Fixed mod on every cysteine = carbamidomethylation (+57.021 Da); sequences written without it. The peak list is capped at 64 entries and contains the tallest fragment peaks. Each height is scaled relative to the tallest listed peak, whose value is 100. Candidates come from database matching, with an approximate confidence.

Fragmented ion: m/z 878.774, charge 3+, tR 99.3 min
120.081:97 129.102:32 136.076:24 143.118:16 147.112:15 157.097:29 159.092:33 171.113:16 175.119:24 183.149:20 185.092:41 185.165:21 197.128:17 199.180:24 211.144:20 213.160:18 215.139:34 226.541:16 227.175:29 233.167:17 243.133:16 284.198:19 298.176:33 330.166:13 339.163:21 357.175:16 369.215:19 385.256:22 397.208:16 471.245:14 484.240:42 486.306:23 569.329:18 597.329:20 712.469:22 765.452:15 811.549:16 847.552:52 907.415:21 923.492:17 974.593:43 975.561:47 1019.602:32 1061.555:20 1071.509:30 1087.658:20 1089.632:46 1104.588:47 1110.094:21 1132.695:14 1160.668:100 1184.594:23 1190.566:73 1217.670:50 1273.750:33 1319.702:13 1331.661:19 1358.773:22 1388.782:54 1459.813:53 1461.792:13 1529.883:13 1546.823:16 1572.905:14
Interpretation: IEKGDVDWAGLFIPSVWEMWQK (prob. 80%)
Neutral mass: 2633.300 Da
Fragment matches: 120.08 imm(F); 1190.57 y9; 215.14 a2; 298.18 int IPS; 159.09 imm(W); 129.10 y1-H2O; 1071.51 b10; 1184.59 b11; 907.42 y6; 1331.66 b12; 243.13 b2; 147.11 y1

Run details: The specimen is from Fervidobacterium pennivorans DSM 9078. The sample: strain: DSM 9078; genome: CP003260. The proteins were cleaved with trypsin. Instrument used: Orbitrap Exploris 480.